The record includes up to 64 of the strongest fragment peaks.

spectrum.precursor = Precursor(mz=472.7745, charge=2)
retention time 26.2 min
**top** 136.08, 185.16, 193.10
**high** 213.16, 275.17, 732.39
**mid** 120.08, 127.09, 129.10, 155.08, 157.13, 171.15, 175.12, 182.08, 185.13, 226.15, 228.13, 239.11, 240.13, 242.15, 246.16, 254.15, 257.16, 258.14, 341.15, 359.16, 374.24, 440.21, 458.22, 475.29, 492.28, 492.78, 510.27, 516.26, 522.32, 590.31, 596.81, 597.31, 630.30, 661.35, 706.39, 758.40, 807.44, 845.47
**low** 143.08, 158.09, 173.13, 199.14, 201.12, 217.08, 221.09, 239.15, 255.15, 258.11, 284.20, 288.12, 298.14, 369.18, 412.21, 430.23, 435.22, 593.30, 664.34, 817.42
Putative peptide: VLAADTVQK, confident
Modifications: none; Chemical formula: C41H73N11O14; Theoretical neutral mass: 943.5338 Da; Bond coverage: 7 of 8; Source protein: Transketolase (PTSG_02446, F2U283); Location: 24-32; Measured neutral mass: 943.534 Da; Residues the ladder does not order: Q8-K9
Ion assignments:
* 275.17 = y2
* 374.24 = y3
* 475.29 = y4
* 590.31 = y5
* 661.35 = y6
* 732.39 = y7
* 845.47 = y8
* 213.16 = b2
* 284.20 = b3
* 129.10 = y1-18
* 257.16 = y2-18
* 258.14 = y2-17
* 185.16 = a2
* 258.11 = internal AAD
* 288.12 = internal ADT
* 359.16 = internal AADT

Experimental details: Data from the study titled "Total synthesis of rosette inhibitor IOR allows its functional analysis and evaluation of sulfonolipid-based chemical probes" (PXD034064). The proteins were cleaved with trypsin.